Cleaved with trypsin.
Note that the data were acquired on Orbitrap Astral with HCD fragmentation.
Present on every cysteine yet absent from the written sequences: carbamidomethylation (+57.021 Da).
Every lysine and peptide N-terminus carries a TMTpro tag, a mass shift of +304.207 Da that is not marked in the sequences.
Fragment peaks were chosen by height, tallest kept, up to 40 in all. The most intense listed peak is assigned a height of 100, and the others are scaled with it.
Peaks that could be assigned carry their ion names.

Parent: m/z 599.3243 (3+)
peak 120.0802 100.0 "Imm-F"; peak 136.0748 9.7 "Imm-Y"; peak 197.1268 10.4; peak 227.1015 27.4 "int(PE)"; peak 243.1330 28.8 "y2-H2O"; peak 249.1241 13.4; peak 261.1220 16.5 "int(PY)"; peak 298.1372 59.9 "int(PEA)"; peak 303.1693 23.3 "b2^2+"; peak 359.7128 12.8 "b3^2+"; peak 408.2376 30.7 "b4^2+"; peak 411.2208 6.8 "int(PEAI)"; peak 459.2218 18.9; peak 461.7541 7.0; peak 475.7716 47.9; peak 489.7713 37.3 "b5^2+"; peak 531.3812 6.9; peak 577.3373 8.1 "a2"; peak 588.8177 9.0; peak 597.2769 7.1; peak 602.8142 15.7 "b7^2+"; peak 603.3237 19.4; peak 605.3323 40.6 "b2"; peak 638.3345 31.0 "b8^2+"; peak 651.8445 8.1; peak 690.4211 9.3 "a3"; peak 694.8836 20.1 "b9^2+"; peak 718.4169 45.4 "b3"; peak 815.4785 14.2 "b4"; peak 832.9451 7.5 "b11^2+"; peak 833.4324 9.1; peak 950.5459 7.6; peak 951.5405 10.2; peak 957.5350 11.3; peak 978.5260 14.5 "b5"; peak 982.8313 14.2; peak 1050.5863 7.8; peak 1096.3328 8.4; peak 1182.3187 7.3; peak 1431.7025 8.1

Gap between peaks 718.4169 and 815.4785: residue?
The gap equals 97.0616 and corresponds to proline (P), which has a residue mass of 97.0528.

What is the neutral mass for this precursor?
The calculation (m/z − 1.00728) × 3 returns 1794.951 Da.

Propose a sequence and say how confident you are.
YHLPYPEAIFEI [almost certain, 99%]

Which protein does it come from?
NAD-dependent protein deacetylase sirtuin-2 (SIRT2, Q8IXJ6), residues 110 to 121.

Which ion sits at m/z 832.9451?
Peak at m/z 832.9451, assigned b11^2+: the first 11 residues (YHLPYPEAIFE), charge 2+.